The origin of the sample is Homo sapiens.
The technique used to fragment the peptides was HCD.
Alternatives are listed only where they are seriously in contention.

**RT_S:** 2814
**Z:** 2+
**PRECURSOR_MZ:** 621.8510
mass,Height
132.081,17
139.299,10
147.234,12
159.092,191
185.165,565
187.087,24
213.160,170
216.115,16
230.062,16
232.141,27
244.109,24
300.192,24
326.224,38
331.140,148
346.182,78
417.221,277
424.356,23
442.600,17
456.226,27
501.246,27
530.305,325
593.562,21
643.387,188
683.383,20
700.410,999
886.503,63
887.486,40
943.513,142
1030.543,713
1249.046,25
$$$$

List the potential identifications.
LVSGWGLLANGR (confidence 99%)

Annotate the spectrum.
700.41  y7
1030.54  y10
185.17  a2
530.31  y5
417.22  y4
159.09  immonium W
643.39  y6
213.16  b2
331.14  SGW internal
943.51  y9
346.18  y3
232.14  y2
244.11  GW internal
300.19  b3
683.38  y7-NH3
216.12  GW-CO internal